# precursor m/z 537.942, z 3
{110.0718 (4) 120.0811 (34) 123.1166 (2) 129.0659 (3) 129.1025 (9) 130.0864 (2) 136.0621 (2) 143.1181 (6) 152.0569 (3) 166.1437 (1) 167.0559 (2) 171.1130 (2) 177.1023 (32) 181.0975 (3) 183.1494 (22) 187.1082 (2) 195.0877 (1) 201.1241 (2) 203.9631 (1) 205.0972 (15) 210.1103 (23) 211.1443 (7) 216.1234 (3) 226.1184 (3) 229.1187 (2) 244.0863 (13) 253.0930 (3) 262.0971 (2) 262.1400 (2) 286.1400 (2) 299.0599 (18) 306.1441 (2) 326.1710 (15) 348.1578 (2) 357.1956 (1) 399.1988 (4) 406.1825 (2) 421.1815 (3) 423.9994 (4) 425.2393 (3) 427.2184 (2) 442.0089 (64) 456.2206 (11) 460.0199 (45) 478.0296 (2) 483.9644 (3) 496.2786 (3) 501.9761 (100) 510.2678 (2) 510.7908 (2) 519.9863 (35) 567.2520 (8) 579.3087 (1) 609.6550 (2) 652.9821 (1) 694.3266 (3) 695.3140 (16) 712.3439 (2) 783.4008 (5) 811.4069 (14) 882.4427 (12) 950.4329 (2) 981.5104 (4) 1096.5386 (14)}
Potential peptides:
  GFTPIDVAVQQGHDK (almost certain, 99%)
Modifications: none
Elemental formula: C71H110N20O23
Calculated monoisotopic mass: 1610.8053 Da
Backbone bonds with an ion: 10 of 14
Specificity: one end was not made by the enzyme
Order not fixed by the main ion series: G1-F2, P4-I5, D14-K15
Ions assigned: 262.1400 y2 +DK, 399.1988 y3 +H, 456.2206 y4 +G, 712.3439 y6 +QQ, 811.4069 y7 +V, 882.4427 y8 +A, 981.5104 y9 +V, 1096.5386 y10 +D, 205.0972 b2 +GF, 306.1441 b3 +T, 129.1025 y1-18, 130.0864 y1-17, 567.2520 y5-17, 694.3266 y6-18, 695.3140 y6-17, 348.1578 y6-17^2+, 783.4008 b8-18, 177.1023 a2, 286.1400 int DVA, 326.1710 int PID, 425.2393 int PIDV, 427.2184 int TPID, 496.2786 int PIDVA, 110.0718 imm H, 120.0811 imm F

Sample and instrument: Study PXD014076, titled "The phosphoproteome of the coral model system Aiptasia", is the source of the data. The sample comes from Exaiptasia diaphana. Sample details: material: whole anemones; extract: TiO2 phosphopeptide enrichment after high pH fractionation. The digesting enzyme was trypsin. The peak lists were processed by MaxQuant, which moves fragments of known charge to their 1+ m/z.